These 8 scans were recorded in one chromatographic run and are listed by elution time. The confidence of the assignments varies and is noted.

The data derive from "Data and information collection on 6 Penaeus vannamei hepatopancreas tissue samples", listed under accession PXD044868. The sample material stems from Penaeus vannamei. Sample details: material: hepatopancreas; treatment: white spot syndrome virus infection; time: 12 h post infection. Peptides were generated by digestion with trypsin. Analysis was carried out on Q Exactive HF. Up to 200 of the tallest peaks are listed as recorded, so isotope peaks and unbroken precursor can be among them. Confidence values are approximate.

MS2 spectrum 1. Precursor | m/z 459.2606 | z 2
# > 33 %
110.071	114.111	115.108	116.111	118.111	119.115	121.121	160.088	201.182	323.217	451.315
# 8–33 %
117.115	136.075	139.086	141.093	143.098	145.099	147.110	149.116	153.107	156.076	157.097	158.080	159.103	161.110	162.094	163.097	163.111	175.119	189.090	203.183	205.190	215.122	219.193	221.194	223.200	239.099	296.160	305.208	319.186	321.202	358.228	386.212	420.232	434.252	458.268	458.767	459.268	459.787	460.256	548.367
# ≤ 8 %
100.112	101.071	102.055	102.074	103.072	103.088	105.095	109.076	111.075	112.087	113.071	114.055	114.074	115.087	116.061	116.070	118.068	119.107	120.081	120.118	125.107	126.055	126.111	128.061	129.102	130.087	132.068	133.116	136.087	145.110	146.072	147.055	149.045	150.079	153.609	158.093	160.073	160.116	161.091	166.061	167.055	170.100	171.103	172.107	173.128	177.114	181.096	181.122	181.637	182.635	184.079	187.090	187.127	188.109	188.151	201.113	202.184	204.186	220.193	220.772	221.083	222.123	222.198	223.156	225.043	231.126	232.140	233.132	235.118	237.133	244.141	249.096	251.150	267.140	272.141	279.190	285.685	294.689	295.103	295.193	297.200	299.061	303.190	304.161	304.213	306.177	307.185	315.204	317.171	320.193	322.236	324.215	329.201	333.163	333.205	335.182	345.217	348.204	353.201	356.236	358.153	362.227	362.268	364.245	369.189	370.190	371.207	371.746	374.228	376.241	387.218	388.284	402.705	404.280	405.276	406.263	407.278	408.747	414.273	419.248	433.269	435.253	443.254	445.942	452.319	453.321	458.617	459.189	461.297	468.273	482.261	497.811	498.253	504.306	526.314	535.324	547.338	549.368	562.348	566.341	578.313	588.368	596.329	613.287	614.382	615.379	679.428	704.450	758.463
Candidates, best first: none found
Observed mass: 916.507 Da

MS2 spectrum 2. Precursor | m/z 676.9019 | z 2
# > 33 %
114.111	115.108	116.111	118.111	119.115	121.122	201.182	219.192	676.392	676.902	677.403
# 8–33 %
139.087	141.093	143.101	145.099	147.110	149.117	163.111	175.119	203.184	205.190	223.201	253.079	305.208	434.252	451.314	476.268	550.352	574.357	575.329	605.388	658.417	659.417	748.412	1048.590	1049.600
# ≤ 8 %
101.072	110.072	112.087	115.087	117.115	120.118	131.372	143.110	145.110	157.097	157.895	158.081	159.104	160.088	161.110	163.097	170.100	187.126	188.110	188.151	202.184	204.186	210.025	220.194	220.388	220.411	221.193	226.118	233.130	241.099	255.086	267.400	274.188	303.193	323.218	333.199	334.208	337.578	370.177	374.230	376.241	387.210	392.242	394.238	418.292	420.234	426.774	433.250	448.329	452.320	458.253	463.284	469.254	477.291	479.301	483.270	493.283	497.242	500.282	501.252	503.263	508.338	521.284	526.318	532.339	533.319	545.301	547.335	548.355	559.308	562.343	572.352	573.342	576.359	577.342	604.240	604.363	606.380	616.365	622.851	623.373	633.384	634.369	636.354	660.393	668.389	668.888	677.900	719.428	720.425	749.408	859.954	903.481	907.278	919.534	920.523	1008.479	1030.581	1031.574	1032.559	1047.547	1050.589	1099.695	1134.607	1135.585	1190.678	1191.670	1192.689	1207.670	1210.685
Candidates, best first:
  [iTRAQ8plex]-ESLNPGK[iTRAQ8plex] (70%)
  something unlisted (30%)
Observed mass: 1351.789 Da
Peak assignments: 451.314: y1, 508.338: y2, 605.388: y3, 719.428: y4, 919.534: y6, 434.252: b1, 521.284: b2, 634.369: b3, 748.412: b4, 616.365: b3-H2O, 493.283: a2, 606.380: a3, 668.389: p-NH3²⁺, 676.902: p²⁺, 305.208: cleaved tag, 114.111: reporter ion, 115.108: reporter ion, 116.111: reporter ion, 117.115: reporter ion, 118.111: reporter ion, 119.115: reporter ion, 120.118: reporter ion, 121.122: reporter ion, 452.320: y1 M+1, 668.888: p-NH3²⁺ M+1, 720.425: y4 M+1

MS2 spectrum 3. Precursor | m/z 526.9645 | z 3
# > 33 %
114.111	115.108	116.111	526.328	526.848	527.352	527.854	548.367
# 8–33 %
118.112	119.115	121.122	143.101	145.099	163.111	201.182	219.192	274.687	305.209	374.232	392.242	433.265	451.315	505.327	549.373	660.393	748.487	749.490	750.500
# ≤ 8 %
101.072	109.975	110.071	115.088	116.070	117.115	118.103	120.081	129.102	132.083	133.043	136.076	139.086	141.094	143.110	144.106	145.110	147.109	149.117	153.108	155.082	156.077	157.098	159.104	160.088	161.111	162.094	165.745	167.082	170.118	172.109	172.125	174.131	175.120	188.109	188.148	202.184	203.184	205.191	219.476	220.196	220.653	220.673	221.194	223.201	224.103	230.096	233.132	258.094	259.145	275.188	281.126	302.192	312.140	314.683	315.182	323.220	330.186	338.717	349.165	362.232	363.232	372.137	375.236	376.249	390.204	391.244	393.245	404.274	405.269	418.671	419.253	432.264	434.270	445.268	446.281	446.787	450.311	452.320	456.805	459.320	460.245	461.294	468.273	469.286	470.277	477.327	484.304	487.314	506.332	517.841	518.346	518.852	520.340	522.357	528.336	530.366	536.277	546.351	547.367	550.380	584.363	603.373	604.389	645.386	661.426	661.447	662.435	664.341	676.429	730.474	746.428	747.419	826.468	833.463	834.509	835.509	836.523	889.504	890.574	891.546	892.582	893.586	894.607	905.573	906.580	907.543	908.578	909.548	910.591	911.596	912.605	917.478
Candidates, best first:
  [iTRAQ8plex]-QIGGPC[Carbamidomethyl]NPK[iTRAQ8plex] (85%)
  something unlisted (15%)
Modifications: an iTRAQ 8-plex tag on the N-terminus, carbamidomethylation on C6 and an iTRAQ 8-plex tag on K9
Bond coverage: 7 of 8
Observed mass: 1577.872 Da
Peak assignments: 451.315: y1, 548.367: y2, 274.687: y2²⁺, 460.245: y5²⁺, 433.265: b1, 546.351: b2, 603.373: b3, 660.393: b4, 917.478: b6, 645.386: y3-NH3, 405.269: a1, 101.072: imm Q, 133.043: imm C(cam), 305.209: cleaved tag, 114.111: reporter ion, 115.108: reporter ion, 116.111: reporter ion, 117.115: reporter ion, 118.103: reporter ion, 118.112: reporter ion, 119.115: reporter ion, 121.122: reporter ion, 275.188: y2²⁺ M+1, 434.270: b1 M+1, 452.320: y1 M+1, 549.373: y2 M+1, 550.380: y2 M+2

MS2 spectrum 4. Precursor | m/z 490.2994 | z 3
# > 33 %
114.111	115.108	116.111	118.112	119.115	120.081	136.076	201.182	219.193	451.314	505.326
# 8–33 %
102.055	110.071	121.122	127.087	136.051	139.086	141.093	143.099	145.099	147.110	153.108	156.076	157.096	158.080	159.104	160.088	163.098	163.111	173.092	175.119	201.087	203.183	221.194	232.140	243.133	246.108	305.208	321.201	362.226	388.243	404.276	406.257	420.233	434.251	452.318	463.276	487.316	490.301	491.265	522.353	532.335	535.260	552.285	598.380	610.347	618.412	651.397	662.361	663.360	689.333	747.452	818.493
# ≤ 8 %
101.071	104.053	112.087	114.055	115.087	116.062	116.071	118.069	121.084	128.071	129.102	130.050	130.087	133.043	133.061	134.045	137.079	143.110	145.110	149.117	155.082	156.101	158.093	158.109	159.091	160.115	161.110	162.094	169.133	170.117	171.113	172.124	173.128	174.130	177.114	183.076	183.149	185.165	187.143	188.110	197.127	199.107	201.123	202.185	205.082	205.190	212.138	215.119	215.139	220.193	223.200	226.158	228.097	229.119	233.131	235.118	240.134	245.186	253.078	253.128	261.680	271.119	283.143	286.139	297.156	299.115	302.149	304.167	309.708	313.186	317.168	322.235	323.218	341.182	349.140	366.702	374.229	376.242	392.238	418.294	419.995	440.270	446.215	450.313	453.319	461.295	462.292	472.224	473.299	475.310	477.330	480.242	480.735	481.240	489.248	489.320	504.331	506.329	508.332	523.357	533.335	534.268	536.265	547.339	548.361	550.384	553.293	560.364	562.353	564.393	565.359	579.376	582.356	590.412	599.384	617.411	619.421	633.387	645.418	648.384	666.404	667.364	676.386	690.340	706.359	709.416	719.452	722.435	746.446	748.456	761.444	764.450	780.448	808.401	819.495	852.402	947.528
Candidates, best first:
  [iTRAQ8plex]-TVLEAEAK[iTRAQ8plex] (95%)
Modifications: an iTRAQ 8-plex tag on the N-terminus and an iTRAQ 8-plex tag on K8
Bond coverage: 7 of 7
Observed mass: 1467.876 Da
Peak assignments: 451.314: y1, 226.158: y1²⁺, 522.353: y2, 261.680: y2²⁺, 651.397: y3, 722.435: y4, 406.257: b1, 505.326: b2, 618.412: b3, 747.452: b4, 818.493: b5, 947.528: b6, 633.387: y3-H2O, 487.316: b2-H2O, 477.330: a2, 590.412: a3, 719.452: a4, 102.055: imm E, 114.111: reporter ion, 115.108: reporter ion, 116.111: reporter ion, 118.112: reporter ion, 119.115: reporter ion, 121.122: reporter ion, 452.318: y1 M+1, 453.319: y1 M+2, 506.329: b2 M+1, 523.357: y2 M+1, 619.421: b3 M+1, 748.456: b4 M+1, 819.495: b5 M+1

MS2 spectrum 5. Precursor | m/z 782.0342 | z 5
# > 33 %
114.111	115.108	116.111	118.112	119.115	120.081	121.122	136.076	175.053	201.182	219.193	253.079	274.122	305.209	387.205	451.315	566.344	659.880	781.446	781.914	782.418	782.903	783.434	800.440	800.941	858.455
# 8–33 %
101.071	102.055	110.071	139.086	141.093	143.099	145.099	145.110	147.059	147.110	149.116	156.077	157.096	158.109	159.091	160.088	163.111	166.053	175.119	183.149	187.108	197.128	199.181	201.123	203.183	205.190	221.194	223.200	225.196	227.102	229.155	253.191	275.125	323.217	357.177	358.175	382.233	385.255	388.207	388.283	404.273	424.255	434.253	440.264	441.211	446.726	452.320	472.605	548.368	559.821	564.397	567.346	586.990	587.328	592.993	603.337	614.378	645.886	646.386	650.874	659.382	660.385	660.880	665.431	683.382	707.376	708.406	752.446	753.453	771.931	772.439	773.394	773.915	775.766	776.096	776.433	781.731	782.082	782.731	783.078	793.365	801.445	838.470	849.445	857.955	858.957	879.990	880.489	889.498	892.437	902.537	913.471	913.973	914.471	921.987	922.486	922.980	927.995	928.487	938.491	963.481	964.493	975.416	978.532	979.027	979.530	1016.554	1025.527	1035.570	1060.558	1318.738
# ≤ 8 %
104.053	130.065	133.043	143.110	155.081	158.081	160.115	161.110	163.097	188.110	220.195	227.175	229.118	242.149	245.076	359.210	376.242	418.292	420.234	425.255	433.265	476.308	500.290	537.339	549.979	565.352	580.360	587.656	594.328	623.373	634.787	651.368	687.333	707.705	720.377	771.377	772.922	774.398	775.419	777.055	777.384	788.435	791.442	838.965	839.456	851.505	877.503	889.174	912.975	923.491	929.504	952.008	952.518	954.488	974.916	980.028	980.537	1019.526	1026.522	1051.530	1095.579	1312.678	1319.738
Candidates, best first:
  [iTRAQ8plex]-EHK[iTRAQ8plex]DSLPPYTVEDLK[iTRAQ8plex]FNEVSVDK[iTRAQ8plex] (90%)
Modifications: an iTRAQ 8-plex tag on the N-terminus, an iTRAQ 8-plex tag on K3, an iTRAQ 8-plex tag on K15 and an iTRAQ 8-plex tag on K23
Bond coverage: 13 of 22
Observed mass: 3905.135 Da
Peak assignments: 451.315: y1, 566.344: y2, 752.446: y4, 851.505: y5, 434.253: b1, 559.821: b4²⁺, 603.337: b5²⁺, 1318.738: b6, 659.880: b6²⁺, 708.406: b7²⁺, 472.605: b7³⁺, 838.470: b9²⁺, 592.993: b10³⁺, 1060.558: b13²⁺, 707.376: b13³⁺, 889.174: b15³⁺, 594.328: b5-H2O²⁺, 650.874: b6-H2O²⁺, 879.990: b10-H2O²⁺, 929.504: b11-H2O²⁺, 358.175: internal-PPY, 687.333: internal-PPYTVE, 102.055: imm E, 110.071: imm H, 136.076: imm Y, 305.209: cleaved tag, 114.111: reporter ion, 115.108: reporter ion, 116.111: reporter ion, 118.112: reporter ion, 119.115: reporter ion, 121.122: reporter ion, 452.320: y1 M+1, 567.346: y2 M+1, 660.385: b6²⁺ M+1, 707.705: b13³⁺ M+1, 753.453: y4 M+1, 838.965: b9²⁺ M+1, 880.489: b10-H2O²⁺ M+1, 1319.738: b6 M+1

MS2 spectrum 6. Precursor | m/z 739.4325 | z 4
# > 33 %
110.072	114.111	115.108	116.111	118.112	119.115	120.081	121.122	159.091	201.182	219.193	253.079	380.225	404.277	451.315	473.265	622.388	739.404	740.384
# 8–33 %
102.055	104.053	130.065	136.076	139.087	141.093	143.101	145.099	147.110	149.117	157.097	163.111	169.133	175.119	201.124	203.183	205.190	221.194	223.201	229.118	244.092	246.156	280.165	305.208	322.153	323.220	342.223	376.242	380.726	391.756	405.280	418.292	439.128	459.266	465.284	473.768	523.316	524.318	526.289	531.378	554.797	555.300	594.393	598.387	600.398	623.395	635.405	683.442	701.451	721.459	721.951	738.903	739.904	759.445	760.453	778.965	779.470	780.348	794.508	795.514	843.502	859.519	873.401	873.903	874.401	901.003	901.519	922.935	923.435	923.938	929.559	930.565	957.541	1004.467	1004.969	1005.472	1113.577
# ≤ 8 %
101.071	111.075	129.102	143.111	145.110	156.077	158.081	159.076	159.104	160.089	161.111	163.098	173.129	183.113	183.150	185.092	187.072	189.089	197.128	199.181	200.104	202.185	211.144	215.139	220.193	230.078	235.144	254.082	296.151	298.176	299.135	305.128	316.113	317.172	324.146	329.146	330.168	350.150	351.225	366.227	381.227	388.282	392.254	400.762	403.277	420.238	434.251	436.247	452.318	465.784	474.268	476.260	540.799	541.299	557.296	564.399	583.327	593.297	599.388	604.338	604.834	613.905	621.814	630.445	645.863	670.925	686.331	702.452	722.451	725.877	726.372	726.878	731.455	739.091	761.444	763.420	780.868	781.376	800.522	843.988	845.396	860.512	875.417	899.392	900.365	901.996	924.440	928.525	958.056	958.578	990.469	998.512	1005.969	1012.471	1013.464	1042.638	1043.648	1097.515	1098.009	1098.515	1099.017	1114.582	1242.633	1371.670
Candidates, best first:
  [iTRAQ8plex]-VPVTVEIIDENTNK[iTRAQ8plex]PVFK[iTRAQ8plex] (98%)
Modifications: an iTRAQ 8-plex tag on the N-terminus, an iTRAQ 8-plex tag on K14 and an iTRAQ 8-plex tag on K18
Bond coverage: 12 of 17
Observed mass: 2953.701 Da
Peak assignments: 451.315: y1, 598.387: y2, 794.508: y4, 613.905: y5²⁺, 670.925: y6²⁺, 721.459: y7²⁺, 404.277: b1, 600.398: b3, 701.451: b4, 800.522: b5, 929.559: b6, 1042.638: b7, 683.442: b4-H2O, 102.055: imm E, 114.111: reporter ion, 115.108: reporter ion, 116.111: reporter ion, 118.112: reporter ion, 119.115: reporter ion, 121.122: reporter ion, 405.280: b1 M+1, 452.318: y1 M+1, 599.388: y2 M+1, 702.452: b4 M+1, 795.514: y4 M+1, 930.565: b6 M+1, 1043.648: b7 M+1

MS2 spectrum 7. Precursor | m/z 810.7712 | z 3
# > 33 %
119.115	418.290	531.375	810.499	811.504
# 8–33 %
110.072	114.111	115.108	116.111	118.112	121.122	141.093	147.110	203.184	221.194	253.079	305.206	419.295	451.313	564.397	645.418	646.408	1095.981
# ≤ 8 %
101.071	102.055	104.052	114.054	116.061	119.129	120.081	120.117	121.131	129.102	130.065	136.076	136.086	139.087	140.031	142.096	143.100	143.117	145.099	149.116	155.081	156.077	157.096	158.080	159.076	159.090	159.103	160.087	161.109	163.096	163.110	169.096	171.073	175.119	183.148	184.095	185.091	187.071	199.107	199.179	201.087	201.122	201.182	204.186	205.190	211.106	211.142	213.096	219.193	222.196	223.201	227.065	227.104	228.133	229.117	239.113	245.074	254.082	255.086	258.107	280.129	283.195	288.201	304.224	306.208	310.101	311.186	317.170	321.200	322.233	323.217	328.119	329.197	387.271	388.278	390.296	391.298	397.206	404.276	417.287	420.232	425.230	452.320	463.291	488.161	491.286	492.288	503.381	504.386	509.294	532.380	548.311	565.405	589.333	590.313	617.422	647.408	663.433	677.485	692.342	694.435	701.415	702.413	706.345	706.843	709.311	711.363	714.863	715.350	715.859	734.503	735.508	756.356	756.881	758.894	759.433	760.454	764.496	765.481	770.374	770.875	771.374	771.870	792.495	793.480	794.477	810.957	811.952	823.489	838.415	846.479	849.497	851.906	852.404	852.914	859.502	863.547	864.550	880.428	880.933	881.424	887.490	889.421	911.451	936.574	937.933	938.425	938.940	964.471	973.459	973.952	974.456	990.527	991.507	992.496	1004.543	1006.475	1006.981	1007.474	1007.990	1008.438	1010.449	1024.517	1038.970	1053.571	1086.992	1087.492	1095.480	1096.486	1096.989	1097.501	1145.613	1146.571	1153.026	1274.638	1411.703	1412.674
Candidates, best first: no reliable match
Observed mass: 2429.292 Da

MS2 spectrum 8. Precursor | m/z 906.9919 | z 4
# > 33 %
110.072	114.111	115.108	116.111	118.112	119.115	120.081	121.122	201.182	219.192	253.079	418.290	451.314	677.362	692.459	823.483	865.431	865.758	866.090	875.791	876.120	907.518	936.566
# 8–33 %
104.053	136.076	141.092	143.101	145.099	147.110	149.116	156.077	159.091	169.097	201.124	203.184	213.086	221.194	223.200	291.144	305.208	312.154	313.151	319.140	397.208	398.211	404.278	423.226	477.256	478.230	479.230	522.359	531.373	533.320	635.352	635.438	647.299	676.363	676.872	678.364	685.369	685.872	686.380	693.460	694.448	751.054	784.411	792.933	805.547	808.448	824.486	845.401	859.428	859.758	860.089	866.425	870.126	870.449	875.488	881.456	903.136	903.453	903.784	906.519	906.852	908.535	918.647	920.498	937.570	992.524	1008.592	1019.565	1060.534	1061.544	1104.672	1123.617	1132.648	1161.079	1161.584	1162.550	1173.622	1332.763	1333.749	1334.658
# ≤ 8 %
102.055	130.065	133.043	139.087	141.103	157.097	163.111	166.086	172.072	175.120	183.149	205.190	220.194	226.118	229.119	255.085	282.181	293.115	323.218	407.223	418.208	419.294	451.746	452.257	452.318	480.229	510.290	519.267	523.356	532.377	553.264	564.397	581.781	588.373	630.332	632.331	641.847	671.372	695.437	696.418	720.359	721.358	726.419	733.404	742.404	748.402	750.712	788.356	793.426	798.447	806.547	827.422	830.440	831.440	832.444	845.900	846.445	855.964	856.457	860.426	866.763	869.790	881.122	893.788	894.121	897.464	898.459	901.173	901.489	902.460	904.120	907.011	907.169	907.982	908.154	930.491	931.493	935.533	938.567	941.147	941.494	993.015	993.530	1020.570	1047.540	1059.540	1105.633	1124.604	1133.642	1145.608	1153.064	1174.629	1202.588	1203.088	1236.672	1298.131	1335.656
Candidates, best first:
  [iTRAQ8plex]-VGEASTAVLHTVDGNLDHETQDILLGLAK[iTRAQ8plex] (98%)
Modifications: an iTRAQ 8-plex tag on the N-terminus and an iTRAQ 8-plex tag on K29
Bond coverage: 19 of 28
Observed mass: 3623.938 Da
Peak assignments: 451.314: y1, 522.359: y2, 635.438: y3, 692.459: y4, 805.547: y5, 935.533: y14²⁺, 404.278: b1, 748.402: b5, 920.498: b7, 1019.565: b8, 1132.648: b9, 635.352: b10²⁺, 685.872: b11²⁺, 792.933: b13²⁺, 992.524: b17²⁺, 750.712: b19³⁺, 784.411: b20³⁺, 865.431: b22³⁺, 903.136: b23³⁺, 726.419: b12-H2O²⁺, 102.055: imm E, 110.072: imm H, 114.111: reporter ion, 115.108: reporter ion, 116.111: reporter ion, 118.112: reporter ion, 119.115: reporter ion, 121.122: reporter ion, 452.318: y1 M+1, 686.380: b11²⁺ M+1, 693.460: y4 M+1, 751.054: b19³⁺ M+1, 806.547: y5 M+1, 865.758: b22³⁺ M+1, 866.090: b22³⁺ M+2, 866.425: b22³⁺ M+3, 1020.570: b8 M+1, 1133.642: b9 M+1